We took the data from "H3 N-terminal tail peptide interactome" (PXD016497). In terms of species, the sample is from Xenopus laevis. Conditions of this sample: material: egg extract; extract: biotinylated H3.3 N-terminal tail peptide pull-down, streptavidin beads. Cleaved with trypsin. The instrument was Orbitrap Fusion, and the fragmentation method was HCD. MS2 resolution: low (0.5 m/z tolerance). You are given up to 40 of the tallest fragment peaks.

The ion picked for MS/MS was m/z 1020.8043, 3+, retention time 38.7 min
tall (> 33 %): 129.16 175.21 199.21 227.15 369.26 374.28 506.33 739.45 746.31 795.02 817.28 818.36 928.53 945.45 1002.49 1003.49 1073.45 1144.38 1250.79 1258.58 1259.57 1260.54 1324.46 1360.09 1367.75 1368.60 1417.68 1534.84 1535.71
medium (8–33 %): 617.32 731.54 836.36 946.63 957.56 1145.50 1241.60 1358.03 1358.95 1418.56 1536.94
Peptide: LLVSMCQGN(+0.98)RDENQNVNAQQAEQDAQR (prob. 0.15); else LLVSMCQGNRDENQNVNAQQAEQDAQR isolated at M+1 (prob. 0.15); else LLVSMCQGNRDENQNVN(+0.98)AQQAEQDAQR (prob. 0.10); else LLVSMCQGNRDEN(+0.98)QNVNAQQAEQDAQR (prob. 0.10)
Matched peaks for the leading candidate:
m/z 175.21: y1
m/z 199.21: a2
m/z 227.15: b2
m/z 374.28: y3
m/z 617.32: y5
m/z 731.54: b13++
m/z 746.31: y6
m/z 817.28: y7
m/z 818.36: y7 13C
m/z 945.45: y8
m/z 946.63: y8 13C
m/z 1073.45: y9
m/z 1144.38: y10
m/z 1145.50: y10 13C
m/z 1258.58: y11
m/z 1324.46: y23++
m/z 1358.95: y24-H2O++
m/z 1417.68: y25++